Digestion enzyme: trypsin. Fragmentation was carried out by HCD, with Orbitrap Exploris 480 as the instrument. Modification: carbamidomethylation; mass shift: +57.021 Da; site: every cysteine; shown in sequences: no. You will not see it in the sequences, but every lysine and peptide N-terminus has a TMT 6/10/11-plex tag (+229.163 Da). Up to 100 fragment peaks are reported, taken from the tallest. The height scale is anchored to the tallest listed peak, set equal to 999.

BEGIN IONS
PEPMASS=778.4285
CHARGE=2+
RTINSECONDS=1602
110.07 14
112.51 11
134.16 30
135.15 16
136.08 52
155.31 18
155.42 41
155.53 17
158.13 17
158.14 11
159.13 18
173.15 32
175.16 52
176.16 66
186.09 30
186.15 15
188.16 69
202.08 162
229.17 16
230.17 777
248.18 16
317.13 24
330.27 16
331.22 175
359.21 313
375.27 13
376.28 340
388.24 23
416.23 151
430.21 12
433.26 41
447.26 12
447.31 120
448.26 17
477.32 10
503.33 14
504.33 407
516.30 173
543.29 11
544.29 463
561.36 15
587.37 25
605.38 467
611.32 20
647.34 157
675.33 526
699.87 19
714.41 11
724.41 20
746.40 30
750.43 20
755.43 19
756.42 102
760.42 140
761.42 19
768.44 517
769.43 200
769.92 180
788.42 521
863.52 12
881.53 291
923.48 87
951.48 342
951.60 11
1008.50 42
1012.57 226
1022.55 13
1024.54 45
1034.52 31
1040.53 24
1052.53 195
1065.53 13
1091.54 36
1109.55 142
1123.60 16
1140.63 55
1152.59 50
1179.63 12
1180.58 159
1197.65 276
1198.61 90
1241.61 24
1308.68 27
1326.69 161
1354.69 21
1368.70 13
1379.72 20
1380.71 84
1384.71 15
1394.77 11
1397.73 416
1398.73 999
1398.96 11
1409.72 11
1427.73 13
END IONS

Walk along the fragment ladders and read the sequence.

Precursor record: m/z 778.4285 | charge 2+ | neutral mass 1554.842 Da.

From a start of water plus a proton (19.018), the y ions read from the C-terminal end:
y1 376.28: +357.26 = K(+229.16)
y2 447.31: +71.03 = A
y3 504.33: +57.02 = G
y4 605.38: +101.05 = T
y5 768.44: +163.06 = Y
y6 881.53: +113.09 = L/I
y7 1012.57: +131.04 = M
y8 1140.63: +128.06 = Q
y9 1197.65: +57.02 = G
Delta mass, final y ion to intact peptide (MH+): 358.20 = E with the terminal +229.16

b series, N-terminal end first, starting from the mass of a proton (1.007):
b1 359.21: +358.20 = E with the terminal +229.16
b2 416.23: +57.02 = G
b3 544.29: +128.06 = Q
b4 675.33: +131.04 = M
b5 788.42: +113.09 = L/I
b6 951.48: +163.06 = Y
b7 1052.53: +101.05 = T
b8 1109.55: +57.02 = G
b9 1180.58: +71.03 = A
Taking water and the last b ion from MH+ leaves 357.26 = K(+229.16)

Matched to EGQMLYTGAK, 1554.848 Da calc. The mass differences alone cannot distinguish L from I.

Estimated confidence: 99%
Peak annotations:
  376.28 y1
  447.31 y2
  504.33 y3
  605.38 y4
  768.44 y5
  881.53 y6
  1012.57 y7
  1140.63 y8
  1197.65 y9
  359.21 b1
  416.23 b2
  544.29 b3
  675.33 b4
  788.42 b5
  951.48 b6
  1052.53 b7
  1109.55 b8
  1180.58 b9
  587.37 y4-H2O
  750.43 y5-H2O
  863.52 y6-H2O
  1123.60 y8-NH3
  1179.63 y9-H2O
  1034.52 b7-H2O
  1091.54 b8-H2O
  331.22 a1
  388.24 a2
  516.30 a3
  647.34 a4
  760.42 a5
  923.48 a6
  1024.54 a7
  1152.59 a9
  769.43 prec-H2O^2
  769.92 prec-NH3^2
  186.09 int(GQ)
  317.13 int(GQM)
  430.21 int(GQML)
  136.08 imm(Y)
  230.17 cleaved tag